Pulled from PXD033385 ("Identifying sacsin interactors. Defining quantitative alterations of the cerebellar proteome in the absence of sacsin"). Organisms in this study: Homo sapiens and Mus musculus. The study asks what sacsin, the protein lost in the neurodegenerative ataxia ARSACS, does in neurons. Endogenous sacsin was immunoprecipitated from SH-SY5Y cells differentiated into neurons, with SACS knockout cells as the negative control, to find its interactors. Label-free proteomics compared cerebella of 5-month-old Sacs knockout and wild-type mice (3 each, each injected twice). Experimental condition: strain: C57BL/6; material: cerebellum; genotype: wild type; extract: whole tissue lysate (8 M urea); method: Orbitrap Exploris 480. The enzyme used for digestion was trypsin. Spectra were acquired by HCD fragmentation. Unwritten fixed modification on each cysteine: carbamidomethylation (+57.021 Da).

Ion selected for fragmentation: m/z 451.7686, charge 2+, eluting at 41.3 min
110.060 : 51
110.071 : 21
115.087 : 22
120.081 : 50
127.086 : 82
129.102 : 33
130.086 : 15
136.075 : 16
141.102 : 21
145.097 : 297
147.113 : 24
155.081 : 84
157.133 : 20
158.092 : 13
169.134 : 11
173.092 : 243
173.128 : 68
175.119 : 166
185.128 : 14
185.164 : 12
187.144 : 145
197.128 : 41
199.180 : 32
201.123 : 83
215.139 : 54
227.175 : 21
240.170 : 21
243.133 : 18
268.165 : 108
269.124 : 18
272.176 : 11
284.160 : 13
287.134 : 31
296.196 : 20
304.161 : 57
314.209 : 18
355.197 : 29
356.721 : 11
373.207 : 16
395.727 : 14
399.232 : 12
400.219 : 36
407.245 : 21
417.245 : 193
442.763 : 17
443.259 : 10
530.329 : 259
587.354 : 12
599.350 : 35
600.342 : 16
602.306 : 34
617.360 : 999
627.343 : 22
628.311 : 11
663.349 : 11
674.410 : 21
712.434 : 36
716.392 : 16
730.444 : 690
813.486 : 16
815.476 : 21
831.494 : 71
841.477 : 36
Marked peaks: y1 = 175.119, y2 = 304.161, y3 = 417.245, y4 = 530.329, y5 = 617.360, y6 = 730.444, y7 = 831.494, b2 = 173.092, b4 = 373.207, y1-NH3 = 158.092, y2-NH3 = 287.134, y3-H2O = 399.232, y3-NH3 = 400.219, y5-H2O = 599.350, y6-H2O = 712.434, y6-H2O 2+ = 356.721, y7-H2O = 813.486, y7-H2O 2+ = 407.245, b2-H2O = 155.081, b3-H2O = 268.165, b4-H2O = 355.197, a2 = 145.097, prec-H2O 2+ = 442.763, prec-NH3 2+ = 443.259, internal LS-CO = 173.128, internal TL-CO = 187.144, internal TL-H2O = 197.128, internal LL-CO = 199.180, internal LS = 201.123, internal TL = 215.139, internal LL = 227.175, internal LE = 243.133, internal LSL-H2O = 296.196, internal LSL = 314.209
Putative peptide: ATLSLLER
How sure: 99%
PTMs: none
Precursor mass error: -0.7 ppm
Matched intensity: 86%